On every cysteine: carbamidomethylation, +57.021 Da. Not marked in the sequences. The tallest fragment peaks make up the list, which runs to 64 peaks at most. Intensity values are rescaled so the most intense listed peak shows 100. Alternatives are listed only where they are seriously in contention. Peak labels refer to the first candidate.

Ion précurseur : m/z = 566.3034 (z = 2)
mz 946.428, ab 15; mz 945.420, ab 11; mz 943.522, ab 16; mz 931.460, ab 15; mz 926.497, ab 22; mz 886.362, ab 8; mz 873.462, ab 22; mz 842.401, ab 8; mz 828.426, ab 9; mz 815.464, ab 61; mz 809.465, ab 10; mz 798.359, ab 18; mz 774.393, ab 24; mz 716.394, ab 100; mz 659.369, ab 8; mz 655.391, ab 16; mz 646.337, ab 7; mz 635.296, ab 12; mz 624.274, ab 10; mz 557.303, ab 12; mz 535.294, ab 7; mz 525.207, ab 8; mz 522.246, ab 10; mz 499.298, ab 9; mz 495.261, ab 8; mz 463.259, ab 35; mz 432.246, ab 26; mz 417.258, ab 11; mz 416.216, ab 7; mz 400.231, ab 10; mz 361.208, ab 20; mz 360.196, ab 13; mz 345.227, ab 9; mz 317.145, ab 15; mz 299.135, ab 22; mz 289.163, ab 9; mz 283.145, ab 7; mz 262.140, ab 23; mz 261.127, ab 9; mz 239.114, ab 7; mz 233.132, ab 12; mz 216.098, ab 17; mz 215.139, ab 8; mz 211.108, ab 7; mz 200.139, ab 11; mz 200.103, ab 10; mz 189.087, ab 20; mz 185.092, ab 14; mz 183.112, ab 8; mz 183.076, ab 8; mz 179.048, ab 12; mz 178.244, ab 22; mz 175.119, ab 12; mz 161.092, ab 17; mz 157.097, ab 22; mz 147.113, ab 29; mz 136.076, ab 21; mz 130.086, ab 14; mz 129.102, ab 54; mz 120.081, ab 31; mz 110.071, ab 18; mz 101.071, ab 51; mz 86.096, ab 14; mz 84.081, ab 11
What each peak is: {"imm(K-NH3)": 84.08, "imm(L/I)": 86.10, "imm(Q)": 101.07, "y1-H2O": 129.10, "y1-NH3": 130.09, "y1": 147.11, "int. VG": 157.10, "a2": 161.09, "b2": 189.09, "int. SQ": 216.10, "y2": 262.14, "b3-H2O": 299.14, "b3": 317.15, "y3": 361.21, "b4": 416.22, "y4": 432.25, "y9-H2O^2": 463.26, "parent-H2O^2": 557.30, "y6": 659.37, "y7": 716.39, "y8": 815.46, "y9-NH3": 926.50, "y9": 943.52}
Sequences that fit:
  TSQVGNIAVDK, 0.99
Modifications: none; Formula: C47H82N14O18; Calculated mass: 1130.5932 Da; Precursor mass error: -0.8 ppm; Explained intensity: 55%; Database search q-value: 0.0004; Source protein: Chorismate synthase (aroC, A0AAD1F7M8); Precursor neutral mass: 1130.592 Da; Termini: one end was not made by the enzyme; Residues whose order the peaks leave open: T1-S2, N6-I7

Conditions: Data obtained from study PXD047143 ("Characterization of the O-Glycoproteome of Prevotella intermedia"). The sample comes from Prevotella intermedia ATCC 25611 = DSM 20706. Cleavage enzyme: trypsin. The instrument in this experiment was Orbitrap Fusion Lumos; ions were fragmented by HCD.